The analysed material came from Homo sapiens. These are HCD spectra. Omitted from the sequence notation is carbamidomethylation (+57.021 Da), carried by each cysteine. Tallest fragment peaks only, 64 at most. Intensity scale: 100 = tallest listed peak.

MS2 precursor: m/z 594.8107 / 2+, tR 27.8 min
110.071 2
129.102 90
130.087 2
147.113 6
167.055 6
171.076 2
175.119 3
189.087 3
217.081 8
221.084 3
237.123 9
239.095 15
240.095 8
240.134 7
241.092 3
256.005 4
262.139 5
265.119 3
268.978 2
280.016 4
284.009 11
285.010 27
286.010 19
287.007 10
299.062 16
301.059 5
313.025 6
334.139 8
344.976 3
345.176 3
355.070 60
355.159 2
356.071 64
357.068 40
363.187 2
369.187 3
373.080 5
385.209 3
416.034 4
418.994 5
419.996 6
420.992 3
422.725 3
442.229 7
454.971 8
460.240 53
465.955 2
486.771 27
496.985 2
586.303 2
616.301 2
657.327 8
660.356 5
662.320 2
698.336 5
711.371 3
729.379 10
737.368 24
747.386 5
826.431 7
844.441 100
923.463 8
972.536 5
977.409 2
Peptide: SEKPSSIPTDK
Estimated probability: 0.99
Protein: Procollagen-lysine,2-oxoglutarate 5-dioxygenase 2 (PLOD2, O00469); Organism: Homo sapiens; Order taken from the database: S1-E2, S6-I7
Peaks accounted for:
844.44,y8
129.10,y1-H2O
460.24,y4
486.77,y9^2
729.38,b7
217.08,b2
442.23,b4
826.43,b8
147.11,y1
262.14,y2
972.54,y9
660.36,y6
747.39,y7
385.21,int PSSI
345.18,b3
422.73,y8^2
189.09,a2
711.37,b7-H2O
130.09,y1-NH3
363.19,y3